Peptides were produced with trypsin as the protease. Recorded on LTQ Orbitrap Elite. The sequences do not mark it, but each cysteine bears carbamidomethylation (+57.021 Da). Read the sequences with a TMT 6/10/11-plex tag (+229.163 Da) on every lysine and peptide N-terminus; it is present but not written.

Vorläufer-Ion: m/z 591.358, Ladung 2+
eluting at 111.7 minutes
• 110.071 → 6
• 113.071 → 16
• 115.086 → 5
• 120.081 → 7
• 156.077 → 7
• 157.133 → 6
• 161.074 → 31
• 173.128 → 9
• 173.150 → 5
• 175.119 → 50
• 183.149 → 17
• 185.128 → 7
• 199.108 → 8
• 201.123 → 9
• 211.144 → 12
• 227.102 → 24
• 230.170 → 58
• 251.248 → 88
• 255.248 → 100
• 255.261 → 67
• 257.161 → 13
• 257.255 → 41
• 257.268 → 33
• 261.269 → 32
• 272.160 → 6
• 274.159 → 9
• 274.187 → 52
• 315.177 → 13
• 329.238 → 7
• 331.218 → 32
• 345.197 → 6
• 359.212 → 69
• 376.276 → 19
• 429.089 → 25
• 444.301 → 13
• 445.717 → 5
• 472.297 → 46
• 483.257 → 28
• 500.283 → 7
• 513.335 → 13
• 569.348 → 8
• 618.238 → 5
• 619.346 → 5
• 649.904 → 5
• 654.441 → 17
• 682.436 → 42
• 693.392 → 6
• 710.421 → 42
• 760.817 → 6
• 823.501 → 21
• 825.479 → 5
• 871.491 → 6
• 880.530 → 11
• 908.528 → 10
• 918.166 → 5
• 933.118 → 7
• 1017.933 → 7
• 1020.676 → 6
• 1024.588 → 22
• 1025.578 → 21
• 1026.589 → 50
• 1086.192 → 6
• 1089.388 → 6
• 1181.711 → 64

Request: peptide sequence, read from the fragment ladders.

Since the precursor at m/z 591.358 has charge 2+, its neutral mass is 1180.701 Da.

y-ion ladder, read starting at the C-terminus, from H2O plus a proton (19.018):
y1 175.119: +156.101 = R
y2 274.187: +99.068 = V
y4 500.283: +226.096 = a gap (could be E + P, in either order)
y6 710.421: +210.138 = a gap (could be L/I + P, in either order)
y7 823.501: +113.080 = L/I
Remaining mass between the last y ion and MH+: 358.21 = E with the terminal +229.16

b series, N-terminal residue first, counted from a proton (1.007):
b1 359.212: +358.205 = E with the terminal +229.16
b2 472.297: +113.085 = L/I
b3 569.348: +97.051 = P
b4 682.436: +113.088 = L/I
b6 908.528: +226.092 = a gap (could be E + P, in either order)
Beyond the last b ion, up to the whole peptide (MH+, less water): 255.17 = a gap (could be R + V, in either order)

Combined: ELPL{226.092}VR. These steps give only the mass of each gap. Mass does not tell L from I, so L stands for either.

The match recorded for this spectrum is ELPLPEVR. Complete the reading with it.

The gap of 226.092 is PE, calculated 226.095.
The peptide's calculated mass is 1180.702 Da.

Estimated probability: 0.99
Fragment annotation: 359.212 -> b1; 1181.711 -> precursor; 230.170 -> intact tag; 274.187 -> y2; 175.119 -> y1; 472.297 -> b2; 710.421 -> y6; 682.436 -> b4; 331.218 -> a1; 483.257 -> y4-17; 823.501 -> y7; 654.441 -> a4; 444.301 -> a2; 257.161 -> y2-17; 880.530 -> a6; 908.528 -> b6; 569.348 -> b3; 500.283 -> y4; 693.392 -> y6-17